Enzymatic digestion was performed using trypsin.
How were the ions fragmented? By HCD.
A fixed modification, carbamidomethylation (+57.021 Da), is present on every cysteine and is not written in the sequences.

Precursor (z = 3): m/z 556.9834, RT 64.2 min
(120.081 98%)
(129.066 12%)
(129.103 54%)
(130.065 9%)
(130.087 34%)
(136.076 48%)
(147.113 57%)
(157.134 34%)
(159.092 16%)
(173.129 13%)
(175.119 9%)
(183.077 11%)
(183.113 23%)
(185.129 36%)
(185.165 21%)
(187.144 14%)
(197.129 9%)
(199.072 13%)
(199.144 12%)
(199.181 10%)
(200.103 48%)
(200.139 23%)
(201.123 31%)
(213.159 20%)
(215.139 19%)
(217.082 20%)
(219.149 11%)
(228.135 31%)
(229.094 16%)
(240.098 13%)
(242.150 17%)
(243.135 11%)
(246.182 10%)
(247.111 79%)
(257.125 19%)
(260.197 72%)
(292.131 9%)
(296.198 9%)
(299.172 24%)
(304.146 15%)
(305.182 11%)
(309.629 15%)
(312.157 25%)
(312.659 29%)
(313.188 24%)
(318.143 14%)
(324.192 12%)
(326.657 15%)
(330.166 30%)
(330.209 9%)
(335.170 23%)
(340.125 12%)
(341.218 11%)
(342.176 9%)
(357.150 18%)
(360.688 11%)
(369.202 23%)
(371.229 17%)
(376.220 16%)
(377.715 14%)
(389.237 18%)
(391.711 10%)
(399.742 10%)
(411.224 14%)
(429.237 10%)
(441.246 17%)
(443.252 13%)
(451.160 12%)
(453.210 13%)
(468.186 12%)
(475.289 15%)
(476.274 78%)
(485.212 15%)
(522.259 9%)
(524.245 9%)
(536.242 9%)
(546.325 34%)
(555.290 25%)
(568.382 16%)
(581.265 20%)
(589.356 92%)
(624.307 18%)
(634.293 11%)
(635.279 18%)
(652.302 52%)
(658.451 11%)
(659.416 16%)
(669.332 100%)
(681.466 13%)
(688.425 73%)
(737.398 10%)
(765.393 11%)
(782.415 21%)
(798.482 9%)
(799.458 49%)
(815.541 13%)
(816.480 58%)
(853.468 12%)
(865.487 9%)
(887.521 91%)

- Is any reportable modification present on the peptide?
  No modifications to list.

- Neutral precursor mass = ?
  M = (m/z − 1.00728) × 3 = 1667.928 Da.

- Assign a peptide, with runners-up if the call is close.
  LAQQNNIAQVLSELK
Conf.: 0.99

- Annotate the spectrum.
  129.103 = y1-18, 130.087 = y1-17, 147.113 = y1, 157.134 = a2, 173.129 = internal LS-28, 183.113 = internal LS-18, 185.129 = b2, 185.165 = internal VL-28, 199.072 = internal SE-18, 200.103 = internal AQ, 200.139 = internal NI-28, 201.123 = internal LS, 213.159 = internal VL, 215.139 = internal EL-28, 217.082 = internal SE, 228.135 = internal NI, 229.094 = internal NN, 243.135 = internal EL, 257.125 = internal QQ, 260.197 = y2, 299.172 = internal NIA, 312.157 = internal LSE-18, 313.188 = b3, 330.166 = internal LSE, 341.218 = internal QVL, 342.176 = internal NNI, 357.150 = internal QNN, 371.229 = y3-18, 389.237 = y3, 399.742 = y7-18(2+), 429.237 = internal VLSE, 441.246 = b4, 443.252 = internal LSEL, 476.274 = y4, 485.212 = internal QQNN, 555.290 = b5, 589.356 = y5, 652.302 = b6-17, 669.332 = b6, 688.425 = y6, 765.393 = b7-17, 782.415 = b7, 799.458 = y7-17, 816.480 = y7, 887.521 = y8

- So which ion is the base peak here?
  m/z 669.332 = b6; the first 6 residues (LAQQNN), charge 1+.

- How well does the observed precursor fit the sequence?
  Calculated m/z 556.9808 implies an error of +4.6 ppm.

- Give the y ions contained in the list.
  y1, y2, y3, y4, y5, y6, y7 and y8.